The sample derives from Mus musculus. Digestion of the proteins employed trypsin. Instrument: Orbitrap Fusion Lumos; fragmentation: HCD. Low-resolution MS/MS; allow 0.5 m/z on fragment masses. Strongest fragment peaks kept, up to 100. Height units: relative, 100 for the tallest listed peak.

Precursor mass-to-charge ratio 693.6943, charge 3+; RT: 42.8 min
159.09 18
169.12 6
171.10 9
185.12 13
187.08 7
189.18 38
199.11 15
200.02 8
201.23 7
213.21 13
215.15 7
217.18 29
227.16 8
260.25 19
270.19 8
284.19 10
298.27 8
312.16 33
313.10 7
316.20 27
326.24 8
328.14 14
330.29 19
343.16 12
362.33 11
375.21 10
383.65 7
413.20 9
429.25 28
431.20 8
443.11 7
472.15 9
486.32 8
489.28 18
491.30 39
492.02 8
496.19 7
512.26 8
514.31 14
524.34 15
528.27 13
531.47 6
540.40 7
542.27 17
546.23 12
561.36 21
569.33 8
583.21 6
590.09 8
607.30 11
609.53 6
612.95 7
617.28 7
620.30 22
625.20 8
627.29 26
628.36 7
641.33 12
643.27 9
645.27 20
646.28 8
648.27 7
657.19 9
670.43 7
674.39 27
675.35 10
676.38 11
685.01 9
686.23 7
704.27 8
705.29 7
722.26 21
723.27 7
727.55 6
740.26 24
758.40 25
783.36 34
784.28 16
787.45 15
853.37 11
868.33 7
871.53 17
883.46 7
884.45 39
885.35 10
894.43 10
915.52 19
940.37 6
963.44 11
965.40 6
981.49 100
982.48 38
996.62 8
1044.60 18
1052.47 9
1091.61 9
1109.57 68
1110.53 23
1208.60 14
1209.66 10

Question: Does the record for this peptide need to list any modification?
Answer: No, nothing to report.

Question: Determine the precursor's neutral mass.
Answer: The value is 2078.061 Da, the product of (m/z − 1.00728) and 3.

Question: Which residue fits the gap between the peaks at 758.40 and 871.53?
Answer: The step is 113.13; leucine or isoleucine (L/I) has residue mass 113.08 and matches it.

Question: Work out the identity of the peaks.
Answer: y2 (260.25), y3 (375.21), y4 (489.28), y5 (620.30), y6 (783.36), y7 (884.45), y8 (981.49), y8++ (491.30), y9 (1052.47), y10 (1109.57), y11 (1208.60), b2 (217.18), b3 (330.29), b4 (431.20), b5 (546.23), b6 (645.27), b7 (758.40), b8 (871.53), b10++ (514.31), y8-H2O (963.44), b2-H2O (199.11), b3-H2O (312.16), b4-H2O (413.20), b5-H2O (528.27), b6-H2O (627.29), a2 (189.18), b6-H2O iso1 (628.36), b6 iso1 (646.28), y6 iso1 (784.28), y7 iso1 (885.35), y8 iso1 (982.48), y10 iso1 (1110.53), y11 iso1 (1209.66)

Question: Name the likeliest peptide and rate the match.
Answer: DTITDVLLVGAPTYMNDLK
Match probability: 0.99

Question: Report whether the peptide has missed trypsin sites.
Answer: None were missed.

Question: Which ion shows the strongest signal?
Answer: The m/z 981.49 peak is y8, meaning the last 8 residues (PTYMNDLK), charge 1+.